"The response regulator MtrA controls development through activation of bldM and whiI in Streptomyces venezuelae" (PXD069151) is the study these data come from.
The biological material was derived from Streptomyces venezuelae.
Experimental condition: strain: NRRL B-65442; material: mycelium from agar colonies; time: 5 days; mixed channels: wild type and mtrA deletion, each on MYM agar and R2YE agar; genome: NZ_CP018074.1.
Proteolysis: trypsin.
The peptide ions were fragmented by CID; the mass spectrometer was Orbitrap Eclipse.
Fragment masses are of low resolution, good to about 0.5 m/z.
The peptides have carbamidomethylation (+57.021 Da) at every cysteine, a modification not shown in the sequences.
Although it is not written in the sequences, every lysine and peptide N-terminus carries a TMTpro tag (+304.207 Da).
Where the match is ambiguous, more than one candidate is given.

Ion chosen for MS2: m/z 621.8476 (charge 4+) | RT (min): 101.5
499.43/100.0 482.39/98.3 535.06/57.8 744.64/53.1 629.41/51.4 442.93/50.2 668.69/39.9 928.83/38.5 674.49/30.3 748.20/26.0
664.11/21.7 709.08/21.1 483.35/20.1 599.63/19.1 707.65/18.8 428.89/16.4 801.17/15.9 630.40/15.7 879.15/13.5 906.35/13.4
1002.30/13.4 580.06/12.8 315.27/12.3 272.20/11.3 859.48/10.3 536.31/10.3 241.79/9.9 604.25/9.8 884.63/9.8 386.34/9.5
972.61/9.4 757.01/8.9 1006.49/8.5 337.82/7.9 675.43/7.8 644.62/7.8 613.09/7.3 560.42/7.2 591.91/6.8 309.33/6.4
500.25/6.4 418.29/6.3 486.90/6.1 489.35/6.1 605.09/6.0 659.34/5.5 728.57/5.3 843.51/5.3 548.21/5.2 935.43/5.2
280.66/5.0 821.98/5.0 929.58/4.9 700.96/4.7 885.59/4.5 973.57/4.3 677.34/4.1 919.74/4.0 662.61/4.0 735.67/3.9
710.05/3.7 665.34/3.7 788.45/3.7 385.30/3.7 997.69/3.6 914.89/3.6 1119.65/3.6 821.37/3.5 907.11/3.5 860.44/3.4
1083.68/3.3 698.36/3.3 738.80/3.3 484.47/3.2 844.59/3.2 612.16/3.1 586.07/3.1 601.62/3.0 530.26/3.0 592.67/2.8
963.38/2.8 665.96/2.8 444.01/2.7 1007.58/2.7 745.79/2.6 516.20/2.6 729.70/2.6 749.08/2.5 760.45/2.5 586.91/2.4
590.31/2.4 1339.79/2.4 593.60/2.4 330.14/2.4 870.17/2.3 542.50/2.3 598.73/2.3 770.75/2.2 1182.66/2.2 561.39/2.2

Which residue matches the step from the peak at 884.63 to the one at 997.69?
The step is 113.06; leucine or isoleucine (L/I) has residue mass 113.08 and matches it.

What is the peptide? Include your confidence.
IAAGGPILAEESVEDVFPLPR
Est. probability: 99%

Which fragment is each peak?
499.43 = b8++, 482.39 = y4, 535.06 = b9++, 744.64 = y13++, 629.41 = y5, 442.93 = b7++, 928.83 = b16++, 674.49 = b5, 748.20 = b13-H2O++, 664.11 = b11++, 709.08 = y12++, 483.35 = y4 isotope, 599.63 = b10++, 707.65 = b12++, 801.17 = y14++, 630.40 = y5 isotope, 879.15 = b15++, 906.35 = y16++, 1002.30 = b17++, 580.06 = y10++, 315.27 = y5++, 272.20 = y2, 536.31 = y9++, 241.79 = y4++, 884.63 = b7, 386.34 = b6++, 972.61 = y8, 757.01 = b13++, 675.43 = b5 isotope, 644.62 = y11++, 560.42 = b3, 418.29 = b1, 489.35 = b2, 728.57 = y6, 843.51 = y7, 885.59 = b7 isotope, 973.57 = y8 isotope, 385.30 = y3, 997.69 = b8, 844.59 = y7 isotope, 729.70 = y6 isotope, 561.39 = b3 isotope

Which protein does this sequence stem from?
LexA repressor (lexA, A0A5P2DPP5), residues 151 to 171.

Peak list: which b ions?
b1, b2, b3, b5, b6, b7, b8, b9, b10, b11, b12, b13, b15, b16 and b17.